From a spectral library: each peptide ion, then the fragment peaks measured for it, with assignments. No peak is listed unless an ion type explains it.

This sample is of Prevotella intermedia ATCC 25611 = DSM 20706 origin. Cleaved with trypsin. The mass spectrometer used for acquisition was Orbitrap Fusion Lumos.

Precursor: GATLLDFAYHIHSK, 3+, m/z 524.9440
101.071 32 a2
110.071 29 H immonium
120.080 32 F immonium
129.066 34 b2
129.102 35 y1-H2O
130.086 14 y1-NH3
136.076 17 Y immonium
147.113 24 y1
187.144 91 int(TL-CO)
197.129 18 int(TL-H2O)
201.123 20 int(LD-CO)
215.139 30 int(TL)
229.118 29 int(LD)
230.113 45 b3
234.145 31 y2
371.206 30 y3
376.187 18 int(LDF)
484.285 19 y4
501.761 51 y8++
559.276 47 y9++
615.817 100 y10++
621.344 20 y5
672.358 22 y11++
672.858 29 y11++ isotope
771.406 22 b8-H2O
784.411 48 y6
855.446 33 y7
1002.518 24 y8
1117.541 33 y9
Match confidence: 99%